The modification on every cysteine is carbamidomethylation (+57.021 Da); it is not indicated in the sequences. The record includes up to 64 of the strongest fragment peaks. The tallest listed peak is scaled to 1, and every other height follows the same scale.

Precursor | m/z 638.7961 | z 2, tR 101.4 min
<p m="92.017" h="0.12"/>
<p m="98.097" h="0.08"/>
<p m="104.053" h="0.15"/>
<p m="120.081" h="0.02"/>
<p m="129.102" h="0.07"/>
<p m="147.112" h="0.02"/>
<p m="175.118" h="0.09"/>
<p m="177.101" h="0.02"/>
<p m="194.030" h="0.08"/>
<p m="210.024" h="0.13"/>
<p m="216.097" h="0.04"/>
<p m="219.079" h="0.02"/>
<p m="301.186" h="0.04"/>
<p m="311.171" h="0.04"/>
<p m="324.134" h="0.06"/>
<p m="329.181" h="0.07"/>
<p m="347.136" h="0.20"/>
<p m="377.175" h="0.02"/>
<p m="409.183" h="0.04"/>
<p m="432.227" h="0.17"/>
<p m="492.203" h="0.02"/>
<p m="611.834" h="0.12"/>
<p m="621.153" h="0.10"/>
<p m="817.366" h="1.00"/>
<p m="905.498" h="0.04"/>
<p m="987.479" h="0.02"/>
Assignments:
- 104.053: immonium M
- 175.118: y1
- 216.097: int. SAG
- 219.079: b2
- 329.181: int. SAGI
- 347.136: b4
- 377.175: y3
- 409.183: y7(2+)
- 492.203: y4
- 817.366: y7
- 987.479: y9
Putative IDs:
1. MSAGIPLDDSDR (confidence 99%)
Monoisotopic mass: 1275.5765 Da; Precursor error: +0.9 ppm; Share of listed intensity explained: 60%; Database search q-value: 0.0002; Protein: Gluconokinase (gnuK, Q88HE4); Location: 48-59; Species: Pseudomonas putida; Order taken from the database: M1-S2, P6-D8, S10-D11

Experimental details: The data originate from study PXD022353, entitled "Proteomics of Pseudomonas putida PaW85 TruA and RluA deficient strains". The sample was obtained from Pseudomonas putida KT2440. Recorded for this sample: strain: PaW85 (KT2440 isogenic); material: whole cells; genotype: rluA deletion; medium: M9 glucose + casamino acids; time: mid-log phase. Peptides were generated by digestion with trypsin. For these measurements the instrument was LTQ Orbitrap XL.